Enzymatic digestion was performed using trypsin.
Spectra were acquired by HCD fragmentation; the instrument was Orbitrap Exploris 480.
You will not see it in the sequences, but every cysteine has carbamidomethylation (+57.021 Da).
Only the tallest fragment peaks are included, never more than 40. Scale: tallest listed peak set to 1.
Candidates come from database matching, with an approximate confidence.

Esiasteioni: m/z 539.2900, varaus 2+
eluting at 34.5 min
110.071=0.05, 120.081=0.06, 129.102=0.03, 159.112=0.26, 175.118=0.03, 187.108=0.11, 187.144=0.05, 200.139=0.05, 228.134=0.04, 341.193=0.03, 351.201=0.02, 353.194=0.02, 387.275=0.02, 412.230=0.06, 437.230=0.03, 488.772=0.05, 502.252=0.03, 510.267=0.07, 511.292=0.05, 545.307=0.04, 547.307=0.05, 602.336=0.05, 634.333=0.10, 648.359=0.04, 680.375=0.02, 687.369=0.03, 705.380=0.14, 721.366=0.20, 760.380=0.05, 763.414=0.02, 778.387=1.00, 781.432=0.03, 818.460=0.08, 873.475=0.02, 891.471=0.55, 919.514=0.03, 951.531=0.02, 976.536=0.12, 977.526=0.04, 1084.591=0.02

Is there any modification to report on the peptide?
No modifications to list.

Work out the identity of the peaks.
a_2 at 159.112, y_1 at 175.118, b_2 at 187.108, y_3 at 387.275, y_8-H2O^2 at 437.230, y_4 at 547.307, y_5 at 634.333, y_6 at 721.366, y_7-H2O at 760.380, y_7 at 778.387, y_8-H2O at 873.475, y_8 at 891.471

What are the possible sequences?
SVIGSSCVIR
Confidence: very strong, 99%
Apparently also in the isolation window: QATINIGTIGHVAHGK (3+, m/z 539.63): y_3 at 341.193, y_4 at 412.230, y_6 at 648.359, y_7 at 705.380, y_8 at 818.460, y_9 at 919.514, y_10 at 976.536